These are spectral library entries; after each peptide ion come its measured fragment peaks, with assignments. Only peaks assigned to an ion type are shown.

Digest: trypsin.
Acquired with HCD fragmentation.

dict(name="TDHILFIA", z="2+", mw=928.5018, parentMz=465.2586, MZ=[110.071, 120.081, 203.139, 223.156, 227.176, 233.165, 251.151, 253.093, 261.159, 336.130, 354.141, 364.234, 366.176, 439.229, 449.214, 467.225, 479.262, 511.305, 552.315, 562.298, 580.309, 699.385, 709.366, 727.379, 840.461], height=[27, 60, 20, 8, 3, 8, 11, 8, 3, 12, 85, 6, 10, 14, 7, 78, 4, 4, 14, 9, 100, 22, 8, 65, 3], assignment=["Imm-H", "Imm-F", "y2", "int. HI-CO", "int. IL", "int. LF-CO", "int. HI", "int. DH", "int. LF", "b3-H2O", "b3", "int. HIL", "int. DHI", "a4", "b4-H2O", "b4", "int. DHIL", "int. HILF", "a5", "b5-H2O", "b5", "a6", "b6-H2O", "b6", "b7"])
Estimated confidence: 98%

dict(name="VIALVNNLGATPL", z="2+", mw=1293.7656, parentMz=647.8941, MZ=[101.071, 129.066, 143.118, 155.082, 157.134, 171.113, 173.092, 185.129, 185.165, 199.108, 211.144, 213.160, 228.135, 229.094, 229.155, 242.150, 284.197, 298.213, 328.163, 330.203, 342.178, 369.286, 383.230, 397.282, 440.251, 441.247, 496.350, 707.409, 724.438, 837.528, 877.516], height=[3, 1, 3, 1, 4, 3, 2, 4, 16, 2, 1, 12, 1, 3, 100, 2, 15, 2, 1, 5, 3, 3, 2, 7, 3, 2, 2, 3, 4, 2, 2], assignment=["int. GA-CO", "int. GA", "int. LG-CO", "int. AT-H2O", "int. IA-CO", "int. LG", "int. AT", "int. IA", "a2", "int. TP", "y2-H2O", "b2", "int. NL", "int. NN", "y2", "int. LGA", "b3", "int. IAL", "int. VNN", "y3", "int. NNL", "a4", "y4-H2O", "b4", "y5-H2O", "int. LVNN", "b5", "b7-NH3", "b7", "b8", "b9-NH3"])
Estimated confidence: 99%

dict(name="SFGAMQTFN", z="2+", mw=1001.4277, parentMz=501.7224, MZ=[101.071, 104.053, 116.034, 120.081, 133.061, 203.086, 207.113, 212.103, 221.129, 230.114, 231.114, 235.108, 249.124, 260.107, 263.103, 276.135, 280.129, 292.129, 335.173, 343.144, 345.157, 361.154, 363.167, 476.198, 491.224, 494.207], height=[10, 15, 4, 100, 94, 2, 81, 9, 23, 4, 4, 18, 13, 15, 11, 4, 13, 25, 5, 9, 4, 6, 18, 4, 3, 4], assignment=["Imm-Q", "Imm-M", "y1-NH3", "Imm-F", "y1", "int. AM", "a2", "int. QT-H2O", "int. TF-CO", "int. QT", "int. TF-H2O", "b2", "int. TF", "int. MQ", "y2-NH3", "int. FGA", "y2", "b3", "a4", "int. MQT-H2O", "b4-H2O", "int. MQT", "b4", "b5-H2O", "y4-H2O", "b5"])
Estimated confidence: 99%

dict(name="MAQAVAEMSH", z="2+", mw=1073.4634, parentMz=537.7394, MZ=[101.071, 104.053, 110.071, 143.118, 156.077, 171.113, 172.108, 173.092, 175.090, 183.077, 200.103, 201.087, 203.085, 219.080, 225.099, 242.150, 243.109, 261.091, 271.140, 282.145, 299.172, 300.156, 314.117, 331.144, 332.126, 356.139, 371.193, 374.150, 402.181, 427.695, 485.182, 503.193, 556.217, 574.229, 673.297, 726.325, 744.335, 854.383, 855.371, 872.396, 943.433], height=[72, 54, 26, 4, 100, 8, 9, 3, 59, 10, 32, 11, 26, 3, 18, 5, 71, 3, 16, 9, 8, 5, 3, 42, 3, 4, 7, 36, 19, 33, 14, 22, 5, 57, 35, 4, 42, 6, 16, 6, 7], assignment=["Imm-Q", "Imm-M", "Imm-H", "int. AV-CO", "y1", "int. AV", "int. AQ-CO", "int. AE-CO", "a2", "int. AE-H2O", "int. AQ", "int. AE", "b2", "int. MS", "y2-H2O", "int. AVA", "y2", "int. EM", "int. AQA", "int. VAE-H2O", "int. QAV", "int. VAE", "b3-NH3", "b3", "int. AEM", "y3-H2O", "int. AVAE", "y3", "b4", "y8-H2O++", "y4-H2O", "y4", "y5-H2O", "y5", "y6", "y7-H2O", "y7", "y8-H2O", "y8-NH3", "y8", "y9"])
Estimated confidence: 99%

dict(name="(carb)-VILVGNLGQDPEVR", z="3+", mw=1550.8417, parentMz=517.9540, MZ=[101.071, 115.087, 143.082, 158.092, 175.119, 250.645, 256.166, 271.140, 274.187, 285.156, 369.250, 384.224, 483.258, 500.283, 615.310, 743.370, 800.389, 913.473, 1084.538], height=[20, 57, 37, 6, 34, 15, 45, 16, 25, 8, 16, 12, 7, 100, 17, 12, 46, 11, 19], assignment=["Imm-Q", "a1", "b1", "y1-NH3", "y1", "y4++", "b2", "int. VGN", "y2", "int. GNL", "b3", "int. LVGN", "y4-NH3", "y4", "y5", "y6", "y7", "y8", "y10"])
Estimated confidence: 85%

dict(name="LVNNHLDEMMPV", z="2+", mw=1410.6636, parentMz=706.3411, MZ=[102.055, 104.053, 110.071, 185.165, 215.139, 252.110, 346.180, 479.236, 550.311, 561.281, 578.305, 663.393, 674.366, 691.389, 806.416, 907.466, 917.448, 918.429, 935.457, 953.417, 1048.485, 1049.470, 1066.498, 1169.541, 1179.532, 1180.509, 1197.539], height=[1, 9, 8, 3, 100, 1, 3, 1, 6, 2, 10, 3, 2, 7, 8, 4, 2, 3, 23, 1, 2, 4, 22, 2, 1, 1, 7], assignment=["Imm-E", "Imm-M", "Imm-H", "a2", "y2", "int. NH", "y3", "int. NNHL", "a5", "b5-NH3", "b5", "a6", "b6-NH3", "b6", "b7", "a8", "b8-H2O", "b8-NH3", "b8", "y8-H2O", "b9-H2O", "b9-NH3", "b9", "a10", "b10-H2O", "b10-NH3", "b10"])
Estimated confidence: 99%